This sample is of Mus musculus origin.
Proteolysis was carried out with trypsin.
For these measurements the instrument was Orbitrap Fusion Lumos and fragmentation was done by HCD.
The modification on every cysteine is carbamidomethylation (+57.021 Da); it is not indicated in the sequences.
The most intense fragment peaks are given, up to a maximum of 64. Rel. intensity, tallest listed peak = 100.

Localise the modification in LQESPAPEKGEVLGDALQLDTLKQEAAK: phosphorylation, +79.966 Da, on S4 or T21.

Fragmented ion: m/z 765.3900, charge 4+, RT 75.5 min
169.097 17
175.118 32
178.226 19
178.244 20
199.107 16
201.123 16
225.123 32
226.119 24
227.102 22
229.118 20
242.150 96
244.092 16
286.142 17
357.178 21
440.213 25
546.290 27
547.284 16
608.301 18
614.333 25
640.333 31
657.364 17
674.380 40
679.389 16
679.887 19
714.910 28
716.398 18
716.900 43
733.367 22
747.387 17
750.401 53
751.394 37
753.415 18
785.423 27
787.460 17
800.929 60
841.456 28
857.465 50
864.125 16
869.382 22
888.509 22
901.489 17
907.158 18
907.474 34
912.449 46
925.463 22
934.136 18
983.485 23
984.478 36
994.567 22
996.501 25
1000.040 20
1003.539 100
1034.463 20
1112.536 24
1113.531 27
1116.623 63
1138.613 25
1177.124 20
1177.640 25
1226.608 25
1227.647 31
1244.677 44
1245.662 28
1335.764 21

The site is S4, that is, LQES(+79.97)PAPEKGEVLGDALQLDTLKQEAAK. S4 fits y15²⁺ at 800.929, y9 at 1003.539 and y10 at 1116.623; the alternative, T21, fails to.

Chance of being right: 0.99
What each peak is:
169.097 int. PA
199.107 int. PE-CO
201.123 y2-NH3
225.123 b2-NH3
227.102 int. PE
229.118 int. EV
242.150 b2
244.092 int. GDA
357.178 int. QLD
440.213 b4-H3PO4
546.290 y5
608.301 b6-H3PO4
614.333 y11-NH3²⁺
640.333 int. PEKGEV
657.364 y6-NH3
674.380 y6
679.389 y12²⁺
679.887 y12²⁺ iso1
714.910 y13²⁺
787.460 y7
800.929 y15²⁺
857.465 y16²⁺
888.509 y8
1000.040 y19²⁺
1003.539 y9
1116.623 y10
1177.124 y22²⁺
1227.647 y11-NH3
1244.677 y11